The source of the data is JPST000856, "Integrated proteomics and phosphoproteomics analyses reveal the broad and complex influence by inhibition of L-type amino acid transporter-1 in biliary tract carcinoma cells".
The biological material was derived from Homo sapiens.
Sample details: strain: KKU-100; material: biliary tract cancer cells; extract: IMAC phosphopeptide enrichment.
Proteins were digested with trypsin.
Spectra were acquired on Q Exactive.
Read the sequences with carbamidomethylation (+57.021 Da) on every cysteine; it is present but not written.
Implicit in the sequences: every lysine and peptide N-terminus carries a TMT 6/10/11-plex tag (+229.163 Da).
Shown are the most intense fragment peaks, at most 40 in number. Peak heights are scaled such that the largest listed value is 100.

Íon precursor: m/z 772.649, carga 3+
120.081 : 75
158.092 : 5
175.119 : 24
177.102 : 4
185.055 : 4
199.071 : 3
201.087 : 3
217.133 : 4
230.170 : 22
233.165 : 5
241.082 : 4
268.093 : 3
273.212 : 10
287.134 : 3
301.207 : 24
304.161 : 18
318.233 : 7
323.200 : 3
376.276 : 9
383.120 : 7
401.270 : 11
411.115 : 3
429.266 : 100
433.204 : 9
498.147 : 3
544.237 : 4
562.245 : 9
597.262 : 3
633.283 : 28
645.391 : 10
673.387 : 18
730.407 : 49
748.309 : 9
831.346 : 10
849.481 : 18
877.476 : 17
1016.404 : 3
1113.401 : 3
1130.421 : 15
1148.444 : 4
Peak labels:
mz,ion
175.119,y1
304.161,y2
433.204,y3
562.245,y4
633.283,y5
748.309,y6
301.207,b1
429.266,b2
673.387,b4
730.407,b5
877.476,b6
158.092,y1-NH3
287.134,y2-NH3
544.237,y4-H2O
831.346,y7-H3PO4
273.212,a1
401.270,a2
645.391,a4
849.481,a6
201.087,int AE
120.081,immonium F
230.170,intact tag
Proposed peptide: AQPFGFIDS(ph)DT(ph)DAEEER
Estimated probability: 99%
Mods: phosphorylation on S9 and phosphorylation on T11
Chemical formula: C90[13C]4H141N22[15N]O41P2
Explained intensity: 85%
Backbone bonds with an ion: 11 of 16
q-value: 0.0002
Measured neutral mass: 2314.925 Da